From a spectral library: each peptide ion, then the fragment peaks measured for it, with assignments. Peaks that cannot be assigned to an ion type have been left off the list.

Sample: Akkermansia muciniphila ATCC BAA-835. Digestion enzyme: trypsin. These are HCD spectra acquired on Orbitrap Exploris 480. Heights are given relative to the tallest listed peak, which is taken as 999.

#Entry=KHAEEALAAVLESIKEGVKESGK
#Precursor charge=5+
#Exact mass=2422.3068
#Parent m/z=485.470
mass  height  assignment
102.06  90  imm. E
115.09  116  int AA-CO
129.10  230  y1-H2O+
143.08  98  int AA
143.12  211  int AV-CO
147.11  62  y1+
157.13  136  int AL-CO
171.11  105  int AV
185.13  95  int AL
185.16  85  int VL-CO
213.16  73  int VL
215.14  61  int LE-CO
242.15  129  int AAV
243.13  78  int LE
266.16  56  b2+
291.16  98  y3+
324.66  66  b6-H2O++
333.66  196  b6++
337.20  56  b3+
390.21  139  b7++
425.73  114  b8++
461.24  119  b9++
468.60  257  y13+++
481.27  98  y9++
501.62  256  y14+++
525.30  207  y15+++
537.81  69  y10++
548.30  63  y5+
548.98  231  y16+++
577.28  57  b5-H2O+
581.33  426  y11++
595.28  80  b5+
636.84  184  y12-H2O++
645.85  572  y12++
649.30  68  b6-NH3+
666.32  521  b6+
693.38  70  y13-H2O++
702.39  999  y13++
751.93  311  y14++
779.40  73  b7+
787.45  238  y15++
822.97  130  y16++
833.43  120  y8+
850.45  76  b8+
921.49  126  b9+
961.53  86  y9+
END
Confidence in the match: firm, 99%

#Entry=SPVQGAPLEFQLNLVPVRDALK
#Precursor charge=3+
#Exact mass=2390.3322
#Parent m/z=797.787
mass  height  assignment
101.07  149  imm. Q
120.08  405  imm. F
129.10  211  y1-H2O+
147.11  155  y1+
157.10  382  a2+
169.13  159  int PV-CO
185.09  523  b2+
197.13  92  int PV
228.13  154  int VQ
257.12  90  int QGA
266.15  155  b3-H2O+
276.13  203  int FQ
284.16  348  b3+
285.16  93  int VQG
325.19  172  int PVQ
331.23  93  y3+
340.19  146  int PLE
399.74  114  y7++
412.22  261  b4+
453.25  90  int PVQGA
469.24  103  b5+
512.28  103  a6+
522.27  144  b6-H2O+
523.25  78  b6-NH3+
540.28  385  b6+
615.31  160  int PLEFQ
652.38  98  int PVRDAL
750.41  134  b8+
879.45  532  b9+
897.55  475  y8+
918.03  140  y16-NH3++
926.54  999  y16++
962.06  167  y17++
982.05  79  y18-NH3++
990.57  766  y18++
1010.64  239  y9+
1026.53  134  b10+
1046.09  497  y19-NH3++
1054.60  405  y19++
1104.14  181  y20++
1124.68  463  y10+
1154.59  154  b11+
1237.76  247  y11+
1365.82  121  y12+
1512.88  86  y13+
END
Confidence in the match: good, 85%
Lower-ranked matches: PSVQGAPLEFQLNLVPVRDALK - speculative, 10%

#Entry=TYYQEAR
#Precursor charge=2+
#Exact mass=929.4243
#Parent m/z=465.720
mass  height  assignment
101.07  57  imm. Q
136.08  237  imm. Y
158.09  34  y1-NH3+
175.12  136  y1+
237.12  787  a2+
246.16  113  y2+
265.12  105  b2+
292.13  35  int YQ
375.20  88  y3+
486.23  44  y4-NH3+
503.26  231  y4+
649.29  28  y5-NH3+
666.32  999  y5+
829.38  92  y6+
END
Confidence in the match: firm, 99%